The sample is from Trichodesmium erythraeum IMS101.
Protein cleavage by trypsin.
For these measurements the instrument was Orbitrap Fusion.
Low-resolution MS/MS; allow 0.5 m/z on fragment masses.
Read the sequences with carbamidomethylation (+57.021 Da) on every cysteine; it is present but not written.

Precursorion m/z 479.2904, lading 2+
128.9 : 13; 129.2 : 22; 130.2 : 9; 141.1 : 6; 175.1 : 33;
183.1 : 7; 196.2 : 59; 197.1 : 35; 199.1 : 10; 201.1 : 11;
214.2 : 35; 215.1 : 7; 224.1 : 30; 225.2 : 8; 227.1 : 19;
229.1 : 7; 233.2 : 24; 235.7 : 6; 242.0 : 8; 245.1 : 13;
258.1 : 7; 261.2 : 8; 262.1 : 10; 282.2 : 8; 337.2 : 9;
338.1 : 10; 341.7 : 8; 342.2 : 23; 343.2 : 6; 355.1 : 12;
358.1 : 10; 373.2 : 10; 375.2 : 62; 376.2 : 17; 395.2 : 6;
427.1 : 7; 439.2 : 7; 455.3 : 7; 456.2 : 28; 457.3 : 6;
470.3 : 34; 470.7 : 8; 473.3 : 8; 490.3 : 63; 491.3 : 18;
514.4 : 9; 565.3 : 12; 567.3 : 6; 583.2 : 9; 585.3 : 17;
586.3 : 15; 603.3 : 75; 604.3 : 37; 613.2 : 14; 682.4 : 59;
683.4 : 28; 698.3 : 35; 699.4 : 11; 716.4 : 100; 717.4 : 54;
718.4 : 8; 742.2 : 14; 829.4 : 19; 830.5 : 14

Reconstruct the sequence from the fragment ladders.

At charge 2+, a precursor m/z of 479.2904 gives a neutral mass of 956.566 Da.

y series, read from the C-terminus, starting from water plus a proton (19.018):
y1 175.1: +156.1 = R
y2 262.1: +87.0 = S
y3 375.2: +113.1 = L/I
y4 490.3: +115.1 = D
y5 603.3: +113.0 = L/I
y6 716.4: +113.1 = L/I
y7 829.4: +113.0 = L/I
The whole peptide (MH+) lies 128.2 above the last y ion, matching K/Q

b ladder (N-terminus first), start = proton (1.007):
b2 242.0: +241.0 = possibly K/Q + L/I (order not shown)
b3 355.1: +113.1 = L/I
b5 583.2: +228.1 = possibly D + L/I, or E + V, or M + P, or N + N (order not shown)
From: last b ion; to: whole peptide (MH+ - H2O); difference: 356.4 = a gap that this step does not resolve

Peptide: QLLLDLSR | calculated mass: 956.565 Da. The steps do not tell L from I or K from Q, so the letters chosen there are not shown by the ladders.

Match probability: 0.99
Annotation: 175.1 y1 +R; 262.1 y2 +S; 375.2 y3 +L; 490.3 y4 +D; 603.3 y5 +L; 716.4 y6 +L; 829.4 y7 +L; 242.0 b2 +QL; 355.1 b3 +L; 583.2 b5 +LD; 473.3 y4-NH3; 585.3 y5-H2O; 224.1 b2-H2O; 337.2 b3-H2O; 565.3 b5-H2O; 214.2 a2; 470.3 parent-H2O++; 376.2 y3 iso1; 491.3 y4 iso1; 604.3 y5 iso1; 717.4 y6 iso1